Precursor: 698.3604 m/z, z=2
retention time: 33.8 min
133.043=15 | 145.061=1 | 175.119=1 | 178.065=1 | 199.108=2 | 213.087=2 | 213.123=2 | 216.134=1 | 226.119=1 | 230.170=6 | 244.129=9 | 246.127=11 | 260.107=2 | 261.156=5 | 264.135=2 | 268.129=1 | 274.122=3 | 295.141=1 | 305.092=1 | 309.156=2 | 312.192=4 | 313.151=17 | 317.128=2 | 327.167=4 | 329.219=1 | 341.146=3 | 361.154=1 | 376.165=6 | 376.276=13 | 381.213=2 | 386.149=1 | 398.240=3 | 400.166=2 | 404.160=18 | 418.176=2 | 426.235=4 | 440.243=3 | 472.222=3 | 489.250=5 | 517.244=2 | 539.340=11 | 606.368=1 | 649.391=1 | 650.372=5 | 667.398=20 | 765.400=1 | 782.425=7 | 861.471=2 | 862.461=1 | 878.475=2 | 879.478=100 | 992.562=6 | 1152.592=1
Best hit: SGVC[+57.0215]IPDQYK[+229.1629] (0.99)
Mods: carbamidomethylation on C4 and a TMT 6/10/11-plex tag on K10
Calculated mass: 1394.7067 Da
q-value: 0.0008
Organism: Mus musculus
Precursor neutral mass: 1394.706 Da
Stretches of unproven order: S1-G2
Assignments: [(879.478, "y5"), (667.398, "y3"), (404.160, "b4"), (133.043, "Imm-C(cam)"), (376.276, "y1"), (539.340, "y2"), (246.127, "C[+57.0215]I-CO internal"), (244.129, "b3"), (782.425, "y4"), (376.165, "a4"), (992.562, "y6"), (230.170, "tag ion"), (489.250, "a5"), (650.372, "y3-NH3"), (440.243, "y5 2+"), (341.146, "PDQ internal"), (274.122, "C[+57.0215]I internal"), (517.244, "b5"), (260.107, "VC[+57.0215] internal"), (213.087, "PD internal"), (861.471, "y5-H2O"), (317.128, "GVC[+57.0215] internal"), (226.119, "b3-H2O"), (386.149, "b4-H2O"), (145.061, "b2"), (649.391, "y3-H2O"), (1152.592, "y7"), (765.400, "y4-NH3"), (216.134, "a3")]

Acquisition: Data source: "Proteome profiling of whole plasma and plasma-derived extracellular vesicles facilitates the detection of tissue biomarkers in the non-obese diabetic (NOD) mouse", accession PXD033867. Sample origin: Mus musculus. Digestion was done with trypsin. Mass spectrometer: Q Exactive HF. Fragmentation method: HCD.